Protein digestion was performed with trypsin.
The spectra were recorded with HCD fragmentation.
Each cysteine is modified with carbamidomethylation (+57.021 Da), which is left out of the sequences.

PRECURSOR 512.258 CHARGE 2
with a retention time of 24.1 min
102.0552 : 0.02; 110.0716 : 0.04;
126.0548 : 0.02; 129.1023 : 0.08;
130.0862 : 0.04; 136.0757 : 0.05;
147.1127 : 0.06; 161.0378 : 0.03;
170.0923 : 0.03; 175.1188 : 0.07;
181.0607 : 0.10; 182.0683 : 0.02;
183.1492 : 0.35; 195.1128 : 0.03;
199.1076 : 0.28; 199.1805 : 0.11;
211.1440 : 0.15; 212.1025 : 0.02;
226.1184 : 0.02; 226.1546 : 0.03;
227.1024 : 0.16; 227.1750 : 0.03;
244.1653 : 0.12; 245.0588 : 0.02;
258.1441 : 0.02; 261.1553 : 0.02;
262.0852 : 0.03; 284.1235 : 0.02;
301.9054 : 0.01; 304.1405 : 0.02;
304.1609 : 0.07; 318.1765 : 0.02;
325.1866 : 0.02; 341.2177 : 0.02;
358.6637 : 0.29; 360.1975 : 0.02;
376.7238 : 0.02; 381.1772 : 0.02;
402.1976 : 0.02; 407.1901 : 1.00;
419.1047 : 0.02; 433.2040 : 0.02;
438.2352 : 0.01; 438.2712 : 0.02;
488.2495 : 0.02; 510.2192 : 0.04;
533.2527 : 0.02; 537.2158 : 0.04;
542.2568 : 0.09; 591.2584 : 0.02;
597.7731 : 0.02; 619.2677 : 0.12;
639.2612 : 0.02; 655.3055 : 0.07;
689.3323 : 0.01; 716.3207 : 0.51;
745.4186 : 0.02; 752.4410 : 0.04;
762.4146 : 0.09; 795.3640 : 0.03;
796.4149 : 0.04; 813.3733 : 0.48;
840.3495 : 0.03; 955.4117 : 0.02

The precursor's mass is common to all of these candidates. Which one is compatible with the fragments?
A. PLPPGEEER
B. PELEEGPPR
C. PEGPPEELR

A

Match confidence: secure, 99%
Identified fragments: y7^2+ = 407.1901, y6 = 716.3207, y7 = 813.3733, a2 = 183.1492, y6^2+ = 358.6637, b2 = 211.1440, y5 = 619.2677, y2 = 304.1609, y1 = 175.1188, int. PPGEE = 510.2192, y7-H2O = 795.3640, int. PP = 195.1128, int. PPGEEE = 639.2612, Imm-E = 102.0552, y3 = 433.2040, int. PGE = 284.1235, int. PPGE = 381.1772